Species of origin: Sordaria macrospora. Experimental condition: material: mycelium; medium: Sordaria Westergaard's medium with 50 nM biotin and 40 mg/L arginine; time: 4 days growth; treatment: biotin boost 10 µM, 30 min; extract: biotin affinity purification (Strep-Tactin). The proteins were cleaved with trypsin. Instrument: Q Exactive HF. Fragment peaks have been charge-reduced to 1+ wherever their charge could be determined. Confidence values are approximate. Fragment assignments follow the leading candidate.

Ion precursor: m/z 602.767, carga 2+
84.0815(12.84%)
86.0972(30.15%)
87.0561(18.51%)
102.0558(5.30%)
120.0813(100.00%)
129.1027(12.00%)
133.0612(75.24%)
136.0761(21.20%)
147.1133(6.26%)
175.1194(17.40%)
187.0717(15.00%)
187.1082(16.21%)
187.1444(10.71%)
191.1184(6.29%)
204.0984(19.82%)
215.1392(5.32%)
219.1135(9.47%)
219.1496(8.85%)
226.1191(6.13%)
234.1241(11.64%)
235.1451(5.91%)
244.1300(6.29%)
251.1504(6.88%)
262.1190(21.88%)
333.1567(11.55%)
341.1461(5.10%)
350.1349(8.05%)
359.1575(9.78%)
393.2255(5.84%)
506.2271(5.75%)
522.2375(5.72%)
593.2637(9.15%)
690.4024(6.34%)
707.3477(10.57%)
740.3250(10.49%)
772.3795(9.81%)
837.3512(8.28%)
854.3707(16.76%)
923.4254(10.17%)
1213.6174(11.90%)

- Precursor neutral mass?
  First m/z − 1.00728, then × 2: 1203.519 Da.

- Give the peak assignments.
  133.0612 y1+, 204.0984 y2+, 244.1300 b2+, 359.1575 b3+, 593.2637 b5+, 740.3250 b6+, 854.3707 b7+, 187.0717 y2-NH3+, 333.1567 y3-H2O+, 226.1191 b2-H2O+, 341.1461 b3-H2O+, 837.3512 b7-NH3+, 191.1184 internal AF-CO, 219.1135 internal AF, 234.1241 internal FN-CO, 262.1190 internal FN, 350.1349 internal DYA, 84.0815 immonium K-NH3, 87.0561 immonium N, 120.0813 immonium F, 136.0761 immonium Y

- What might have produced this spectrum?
  DKDYAFNFAN, 99%